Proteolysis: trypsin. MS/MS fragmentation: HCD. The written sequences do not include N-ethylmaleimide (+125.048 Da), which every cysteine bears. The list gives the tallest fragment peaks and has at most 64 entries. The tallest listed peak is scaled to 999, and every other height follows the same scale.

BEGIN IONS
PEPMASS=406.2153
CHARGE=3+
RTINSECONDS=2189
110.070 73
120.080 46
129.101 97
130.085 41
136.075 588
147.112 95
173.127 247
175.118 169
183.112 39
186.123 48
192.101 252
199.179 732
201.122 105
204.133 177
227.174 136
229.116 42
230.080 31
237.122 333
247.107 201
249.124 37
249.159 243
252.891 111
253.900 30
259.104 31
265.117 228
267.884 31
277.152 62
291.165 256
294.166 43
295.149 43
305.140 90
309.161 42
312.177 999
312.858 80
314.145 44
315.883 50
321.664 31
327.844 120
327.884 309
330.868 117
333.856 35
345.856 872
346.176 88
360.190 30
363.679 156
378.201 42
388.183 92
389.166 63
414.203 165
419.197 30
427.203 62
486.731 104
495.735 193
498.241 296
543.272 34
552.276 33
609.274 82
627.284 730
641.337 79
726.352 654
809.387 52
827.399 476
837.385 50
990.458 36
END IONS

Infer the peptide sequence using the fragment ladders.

The neutral mass calculated from the precursor m/z 406.2153 and charge 3+ is 1215.624 Da.

y series (read from the C-terminus; start 19.018, water plus a proton):
y1 175.118: +156.100 = R
y2 312.177: +137.059 = H
y3 427.203: +115.026 = D
y4 498.241: +71.038 = A
y5 627.284: +129.043 = E
y6 726.352: +99.068 = V
y7 827.399: +101.047 = T
y8 990.458: +163.059 = Y
Gap between the last y ion and the whole peptide (MH+): 226.17 = tentatively L/I + L/I

Combined: <gap 226.17>YTVEADHR. These steps give only the mass of each gap.

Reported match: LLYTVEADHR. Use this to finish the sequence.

226.17 Da is LL, whose residues add up to 226.168.
Whole peptide: calculated 1215.625 Da, measured 1215.624.

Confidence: 0.99
Ion assignments: y2 at 312.18, a2 at 199.18, y5 at 627.28, y6 at 726.35, Imm-Y at 136.08, y7 at 827.40, YT-CO internal at 237.12, y4 at 498.24, TV-CO internal at 173.13, LY-CO internal at 249.16, YT internal at 265.12, YT-H2O internal at 247.11, y8++ at 495.74, y1 at 175.12, y7++ at 414.20, y6++ at 363.68, b2 at 227.17, TV internal at 201.12, y8-H2O++ at 486.73, y5-H2O++ at 305.14, y5-H2O at 609.27, Imm-H at 110.07, y3 at 427.20, LY internal at 277.15, y7-H2O at 809.39, y5++ at 314.15, y2-H2O at 294.17, y2-NH3 at 295.15, VE internal at 229.12, LYT internal at 378.20, TV-H2O internal at 183.11, y8 at 990.46, y9-H2O++ at 543.27, y9++ at 552.28, LYT-H2O internal at 360.19